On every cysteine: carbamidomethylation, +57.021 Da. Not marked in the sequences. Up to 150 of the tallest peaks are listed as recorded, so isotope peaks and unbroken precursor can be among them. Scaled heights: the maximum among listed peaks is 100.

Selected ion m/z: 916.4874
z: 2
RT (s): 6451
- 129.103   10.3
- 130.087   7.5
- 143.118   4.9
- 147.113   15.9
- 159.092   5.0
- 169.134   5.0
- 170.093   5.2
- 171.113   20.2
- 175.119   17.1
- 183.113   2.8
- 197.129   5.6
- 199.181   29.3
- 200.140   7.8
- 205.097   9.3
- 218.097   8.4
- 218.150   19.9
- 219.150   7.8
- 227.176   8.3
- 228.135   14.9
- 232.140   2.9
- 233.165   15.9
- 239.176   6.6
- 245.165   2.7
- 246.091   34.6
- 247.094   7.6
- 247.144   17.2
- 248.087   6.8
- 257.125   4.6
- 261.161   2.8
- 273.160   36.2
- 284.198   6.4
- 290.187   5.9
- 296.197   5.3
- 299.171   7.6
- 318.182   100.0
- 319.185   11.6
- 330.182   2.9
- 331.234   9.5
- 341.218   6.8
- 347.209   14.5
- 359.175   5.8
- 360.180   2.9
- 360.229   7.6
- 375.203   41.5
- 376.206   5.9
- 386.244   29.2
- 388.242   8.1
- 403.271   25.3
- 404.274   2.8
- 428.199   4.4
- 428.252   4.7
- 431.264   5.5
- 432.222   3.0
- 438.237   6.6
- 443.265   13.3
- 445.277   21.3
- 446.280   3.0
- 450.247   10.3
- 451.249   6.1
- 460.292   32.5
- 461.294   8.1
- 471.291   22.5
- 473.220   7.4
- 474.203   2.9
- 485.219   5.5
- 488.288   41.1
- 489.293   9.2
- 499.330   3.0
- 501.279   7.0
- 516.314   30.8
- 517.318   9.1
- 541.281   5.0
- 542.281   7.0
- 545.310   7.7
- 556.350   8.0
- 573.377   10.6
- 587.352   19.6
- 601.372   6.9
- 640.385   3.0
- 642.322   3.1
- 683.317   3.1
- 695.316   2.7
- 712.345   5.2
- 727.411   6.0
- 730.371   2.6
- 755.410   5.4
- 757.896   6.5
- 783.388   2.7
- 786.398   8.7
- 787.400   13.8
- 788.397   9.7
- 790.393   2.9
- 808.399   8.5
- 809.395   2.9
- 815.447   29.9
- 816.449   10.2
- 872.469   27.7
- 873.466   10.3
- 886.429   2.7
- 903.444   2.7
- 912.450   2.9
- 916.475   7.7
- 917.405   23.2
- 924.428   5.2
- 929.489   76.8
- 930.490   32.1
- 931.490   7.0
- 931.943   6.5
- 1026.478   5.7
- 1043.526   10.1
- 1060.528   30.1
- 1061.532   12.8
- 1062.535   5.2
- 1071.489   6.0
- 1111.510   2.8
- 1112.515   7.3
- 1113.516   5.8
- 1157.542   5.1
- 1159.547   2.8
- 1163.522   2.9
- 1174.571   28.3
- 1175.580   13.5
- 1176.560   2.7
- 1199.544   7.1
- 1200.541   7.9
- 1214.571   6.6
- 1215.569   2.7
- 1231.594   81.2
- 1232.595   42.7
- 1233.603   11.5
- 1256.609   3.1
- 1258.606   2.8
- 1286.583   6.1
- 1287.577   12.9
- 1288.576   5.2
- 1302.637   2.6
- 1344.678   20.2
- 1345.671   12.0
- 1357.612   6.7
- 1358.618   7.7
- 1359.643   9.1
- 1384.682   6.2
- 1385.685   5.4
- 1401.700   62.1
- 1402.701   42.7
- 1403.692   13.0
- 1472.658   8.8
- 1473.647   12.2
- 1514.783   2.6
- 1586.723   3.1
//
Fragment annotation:
- y1-H2O, 129.103
- y1-NH3, 130.087
- a2, 143.118
- y1, 147.113
- b2, 171.113
- y2-H2O, 200.140
- internal GF, 205.097
- internal NM-CO, 218.097
- y2, 218.150
- internal NL, 228.135
- internal FI-CO, 233.165
- internal NM, 246.091
- internal NM iso1, 247.094
- internal AAN, 257.125
- internal FI, 261.161
- internal IGL, 284.198
- a3, 290.187
- internal ANL, 299.171
- b3, 318.182
- b3 iso1, 319.185
- y3, 331.234
- internal IGLG, 341.218
- internal GFIG, 375.203
- internal GFIG iso1, 376.206
- a4, 403.271
- a4 iso1, 404.274
- y4-NH3, 428.252
- b4, 431.264
- y4, 445.277
- y4 iso1, 446.280
- a5, 460.292
- a5 iso1, 461.294
- internal PMAAN, 485.219
- b5, 488.288
- b5 iso1, 489.293
- y5, 516.314
- y5 iso1, 517.318
- a6, 573.377
- y6, 587.352
- b6, 601.372
- b7-H2O, 640.385
- b8-NH3, 755.410
- y16²⁺, 757.896
- y8, 815.447
- y8 iso1, 816.449
- y9, 872.469
- y9 iso1, 873.466
- y10, 929.489
- y10 iso1, 930.490
- y10 iso2, 931.490
- y11, 1060.528
- y11 iso1, 1061.532
- y11 iso2, 1062.535
- y12-NH3, 1157.542
- y12, 1174.571
- y12 iso1, 1175.580
- y13-NH3, 1214.571
- y13-NH3 iso1, 1215.569
- y13, 1231.594
- y13 iso1, 1232.595
- y13 iso2, 1233.603
- y14, 1344.678
- y14 iso1, 1345.671
- y15-NH3, 1384.682
- y15-NH3 iso1, 1385.685
- y15, 1401.700
- y15 iso1, 1402.701
- y15 iso2, 1403.692
- y16, 1514.783
Peptide: IGFIGLGNMGGPMAANLAK, 90%
Modifications: none | Calculated mass: 1830.9484 Da | Precursor mass error: +6.4 ppm | Explained intensity: 67% | Bonds covered: 16 of 18 | Precursor neutral mass: 1830.960 Da | Stretches of unproven order: I1-G2, P12-M13

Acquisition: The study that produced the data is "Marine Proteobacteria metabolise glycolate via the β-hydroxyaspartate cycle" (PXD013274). Sample origin: Paracoccus denitrificans PD1222. Experimental condition: strain: PD1222; material: cells; time: mid-exponential phase; extract: SDS lysate, tryptic peptides (SP3). The protease used was trypsin. The instrument used was Q Exactive.